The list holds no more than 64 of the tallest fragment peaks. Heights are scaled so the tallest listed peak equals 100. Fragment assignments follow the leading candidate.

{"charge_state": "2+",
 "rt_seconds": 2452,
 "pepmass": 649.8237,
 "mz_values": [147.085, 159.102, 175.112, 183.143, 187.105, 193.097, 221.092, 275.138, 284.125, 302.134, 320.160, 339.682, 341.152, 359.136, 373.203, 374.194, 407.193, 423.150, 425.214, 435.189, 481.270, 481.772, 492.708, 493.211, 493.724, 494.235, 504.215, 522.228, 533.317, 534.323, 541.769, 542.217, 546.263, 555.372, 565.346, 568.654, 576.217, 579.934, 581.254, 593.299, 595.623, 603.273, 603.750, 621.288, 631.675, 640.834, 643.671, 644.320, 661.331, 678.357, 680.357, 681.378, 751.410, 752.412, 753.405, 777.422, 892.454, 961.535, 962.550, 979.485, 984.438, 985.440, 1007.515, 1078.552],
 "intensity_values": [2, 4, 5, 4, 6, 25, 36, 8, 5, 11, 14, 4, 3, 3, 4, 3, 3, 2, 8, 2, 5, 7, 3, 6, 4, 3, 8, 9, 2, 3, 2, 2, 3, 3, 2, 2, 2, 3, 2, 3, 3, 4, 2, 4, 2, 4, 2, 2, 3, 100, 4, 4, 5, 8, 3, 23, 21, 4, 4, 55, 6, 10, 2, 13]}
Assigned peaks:
y3 425.214
y6 678.357
y6^2 339.682
y7 777.422
y8 892.454
y9 979.485
y10 1078.552
b2 221.092
b3 320.160
b4 407.193
b6 621.288
y6-NH3 661.331
b6-H2O 603.273
a2 193.097
internal VSD-H2O 284.125
internal VSD 302.134
Likeliest peptide: GYVSDVPGVSYR - very strong, 99%
Modified residues: none | Molecular formula: C58H87N15O19 | Calculated monoisotopic mass: 1297.6303 Da | Precursor mass error: +2.0 ppm | Matched intensity: 64% | Bonds covered: 6 of 11 | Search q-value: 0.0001 | From protein: AP2 domain transcription factor AP2XI-2 (AP2XI2, A0A125YJB8) | Protein positions: 1641-1652 | Protein's organism: Toxoplasma gondii | Measured neutral mass: 1297.633 Da | Stretches of unproven order: G1-Y2, P7-V9, S10-R12

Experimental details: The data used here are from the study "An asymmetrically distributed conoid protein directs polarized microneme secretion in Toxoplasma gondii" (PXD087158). Species: Toxoplasma gondii ME49. Biotinylated proteins enriched on streptavidin magnetic beads, separated by SDS-PAGE, in-gel reduced, alkylated and trypsin-digested; peptides analysed by LC-MS/MS on Orbitrap Astral and Orbitrap Eclipse. Experimental condition: extract: streptavidin enrichment of biotinylated proteins, in-gel tryptic digest. The enzyme used for digestion was trypsin.